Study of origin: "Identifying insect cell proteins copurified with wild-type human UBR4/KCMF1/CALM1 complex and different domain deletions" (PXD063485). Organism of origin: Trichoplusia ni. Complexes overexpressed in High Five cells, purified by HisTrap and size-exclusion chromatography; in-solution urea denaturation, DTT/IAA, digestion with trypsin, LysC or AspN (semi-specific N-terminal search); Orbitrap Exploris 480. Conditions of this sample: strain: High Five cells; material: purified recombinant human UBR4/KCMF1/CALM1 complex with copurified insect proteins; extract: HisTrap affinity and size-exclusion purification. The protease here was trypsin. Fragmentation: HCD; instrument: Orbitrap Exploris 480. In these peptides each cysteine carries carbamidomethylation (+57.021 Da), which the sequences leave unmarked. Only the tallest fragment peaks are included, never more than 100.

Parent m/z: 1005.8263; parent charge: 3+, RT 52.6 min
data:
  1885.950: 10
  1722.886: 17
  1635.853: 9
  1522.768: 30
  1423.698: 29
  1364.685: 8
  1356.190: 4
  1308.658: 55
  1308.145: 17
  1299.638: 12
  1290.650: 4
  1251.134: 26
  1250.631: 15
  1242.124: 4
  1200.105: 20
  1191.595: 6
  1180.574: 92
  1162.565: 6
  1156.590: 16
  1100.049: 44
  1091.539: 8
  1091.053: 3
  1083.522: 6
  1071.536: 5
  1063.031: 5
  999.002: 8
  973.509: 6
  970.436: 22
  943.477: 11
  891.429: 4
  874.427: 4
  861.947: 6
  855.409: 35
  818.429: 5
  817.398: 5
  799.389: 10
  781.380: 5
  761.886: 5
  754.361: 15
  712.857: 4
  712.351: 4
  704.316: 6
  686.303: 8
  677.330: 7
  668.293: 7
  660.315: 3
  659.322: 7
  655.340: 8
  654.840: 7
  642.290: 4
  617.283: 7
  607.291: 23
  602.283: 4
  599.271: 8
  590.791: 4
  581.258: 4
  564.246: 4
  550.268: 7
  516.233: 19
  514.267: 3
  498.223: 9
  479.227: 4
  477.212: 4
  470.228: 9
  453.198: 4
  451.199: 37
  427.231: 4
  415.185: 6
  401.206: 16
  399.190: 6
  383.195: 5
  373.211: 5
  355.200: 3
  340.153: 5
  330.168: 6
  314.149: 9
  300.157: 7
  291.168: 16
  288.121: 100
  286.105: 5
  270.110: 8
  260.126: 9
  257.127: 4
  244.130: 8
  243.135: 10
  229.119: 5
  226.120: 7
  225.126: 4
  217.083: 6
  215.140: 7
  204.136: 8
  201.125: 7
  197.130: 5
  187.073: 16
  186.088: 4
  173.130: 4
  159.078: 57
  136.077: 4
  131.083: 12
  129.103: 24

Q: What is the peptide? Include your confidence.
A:
1. TGELDTSLGQQYSIVDKPIDTFGVCSGK (confidence 99%)

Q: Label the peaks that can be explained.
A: 204.136 = y(2), 291.168 = y(3), 451.199 = y(4), 550.268 = y(5), 607.291 = y(6), 754.361 = y(7), 855.409 = y(8), 970.436 = y(9), 1083.522 = y(10), 1180.574 = y(11), 590.791 = y(11)(2+), 654.840 = y(12)(2+), 1423.698 = y(13), 712.351 = y(13)(2+), 1522.768 = y(14), 761.886 = y(14)(2+), 1635.853 = y(15), 818.429 = y(15)(2+), 1722.886 = y(16), 861.947 = y(16)(2+), 1885.950 = y(17), 943.477 = y(17)(2+), 1071.536 = y(19)(2+), 1100.049 = y(20)(2+), 1156.590 = y(21)(2+), 1200.105 = y(22)(2+), 1250.631 = y(23)(2+), 1308.145 = y(24)(2+), 1364.685 = y(25)(2+), 159.078 = b(2), 288.121 = b(3), 401.206 = b(4), 516.233 = b(5), 617.283 = b(6), 704.316 = b(7), 817.398 = b(8), 874.427 = b(9), 129.103 = y(1)-H2O, 477.212 = y(9)-NH3(2+), 1162.565 = y(11)-H2O, 1290.650 = y(12)-H2O, 999.002 = y(18)-NH3(2+), 1063.031 = y(19)-NH3(2+), 1091.053 = y(20)-H2O(2+), 1091.539 = y(20)-NH3(2+), 1191.595 = y(22)-NH3(2+), 1242.124 = y(23)-NH3(2+), 1299.638 = y(24)-NH3(2+), 270.110 = b(3)-H2O, 383.195 = b(4)-H2O, 498.223 = b(5)-H2O, 599.271 = b(6)-H2O, 686.303 = b(7)-H2O, 799.389 = b(8)-H2O, 131.083 = a(2), 260.126 = a(3), 373.211 = a(4), 173.130 = int. SL-CO, 186.088 = int. GQ, 187.073 = int. GE, 201.125 = int. SL, 215.140 = int. EL-CO, 217.083 = int. DT, 225.126 = int. EL-H2O, 229.119 = int. LD, 243.135 = int. EL, 244.130 = int. DK, 257.127 = int. QQ, 300.157 = int. GEL, 314.149 = int. GQQ, 330.168 = int. LDT, 415.185 = int. GELD, 427.231 = int. LGQQ, 136.077 = imm. Y, 655.340 = y(12)(2+) 13C, 712.857 = y(13)(2+) 13C, 1251.134 = y(23)(2+) 13C

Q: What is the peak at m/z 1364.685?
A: The m/z 1364.685 peak is y(25)(2+), meaning the last 25 residues (LDTSLGQQYSIVDKPIDTFGVCSGK), charge 2+.

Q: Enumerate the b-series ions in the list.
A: b2, b3, b4, b5, b6, b7, b8 and b9.

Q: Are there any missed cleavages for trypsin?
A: There are none.

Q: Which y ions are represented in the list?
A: y2, y3, y4, y5, y6, y7, y8, y9, y10, y11, y12, y13, y14, y15, y16, y17, y19, y20, y21, y22, y23, y24 and y25.